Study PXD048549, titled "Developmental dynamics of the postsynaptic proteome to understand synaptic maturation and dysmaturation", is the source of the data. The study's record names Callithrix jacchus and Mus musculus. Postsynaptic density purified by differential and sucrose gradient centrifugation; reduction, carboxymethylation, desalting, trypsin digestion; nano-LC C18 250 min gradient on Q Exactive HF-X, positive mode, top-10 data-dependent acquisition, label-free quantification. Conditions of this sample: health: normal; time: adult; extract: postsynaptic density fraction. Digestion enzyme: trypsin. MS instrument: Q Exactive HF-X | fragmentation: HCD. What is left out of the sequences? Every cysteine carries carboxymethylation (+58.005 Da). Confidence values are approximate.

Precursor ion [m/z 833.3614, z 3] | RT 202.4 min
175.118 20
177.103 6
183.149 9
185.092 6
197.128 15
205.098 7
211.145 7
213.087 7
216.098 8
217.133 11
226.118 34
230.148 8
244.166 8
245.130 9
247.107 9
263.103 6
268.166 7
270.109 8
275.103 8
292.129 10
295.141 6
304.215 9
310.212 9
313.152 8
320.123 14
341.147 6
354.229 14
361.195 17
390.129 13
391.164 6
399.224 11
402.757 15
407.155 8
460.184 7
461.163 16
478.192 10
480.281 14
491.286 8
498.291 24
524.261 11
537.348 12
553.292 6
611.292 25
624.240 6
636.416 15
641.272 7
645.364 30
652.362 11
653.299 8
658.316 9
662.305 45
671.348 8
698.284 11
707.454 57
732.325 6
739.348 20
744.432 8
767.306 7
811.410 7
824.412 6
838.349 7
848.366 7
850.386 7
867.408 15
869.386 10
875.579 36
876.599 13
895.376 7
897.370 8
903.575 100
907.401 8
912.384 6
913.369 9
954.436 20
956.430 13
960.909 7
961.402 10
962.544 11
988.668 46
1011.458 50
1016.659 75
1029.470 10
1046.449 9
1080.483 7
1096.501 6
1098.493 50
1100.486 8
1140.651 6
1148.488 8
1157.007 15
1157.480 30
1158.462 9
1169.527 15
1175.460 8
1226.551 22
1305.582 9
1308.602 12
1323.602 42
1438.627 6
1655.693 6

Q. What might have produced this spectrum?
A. QYDAYGSAGFDPGASGSQQSYWR
Certainty: 99%

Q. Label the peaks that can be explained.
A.
* 1098.49 = y9
* 1011.46 = y8
* 662.31 = y12^2
* 1323.60 = y12
* 226.12 = int. PGA
* 611.29 = y4
* 1226.55 = y11
* 175.12 = y1
* 739.35 = y5
* 954.44 = y7
* 361.20 = y2
* 461.16 = b4-NH3
* 867.41 = y6
* 1169.53 = y10
* 320.12 = int. GFD
* 390.13 = b3-NH3
* 524.26 = y3
* 478.19 = b4
* 292.13 = b2
* 913.37 = b9
* 1305.58 = y12-H2O
* 1046.45 = y20^2
* 1175.46 = b11
* 275.10 = b2-NH3
* 270.11 = int. DPG
* 653.30 = y12-H2O^2
* 216.10 = int. GSA
* 313.15 = int. PGAS
* 407.16 = b3
* 850.39 = y6-NH3
* 460.18 = b4-H2O
* 1080.48 = y9-H2O
* 341.15 = int. DPGA
* 1438.63 = y13

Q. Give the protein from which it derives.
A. DnaJ homolog subfamily A member 3, mitochondrial (DNAJA3, U3BCF2, Callithrix jacchus), residues 153 to 175.

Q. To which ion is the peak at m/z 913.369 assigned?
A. The signal at m/z 913.369 corresponds to b9, namely the first 9 residues (QYDAYGSAG), charge 1+.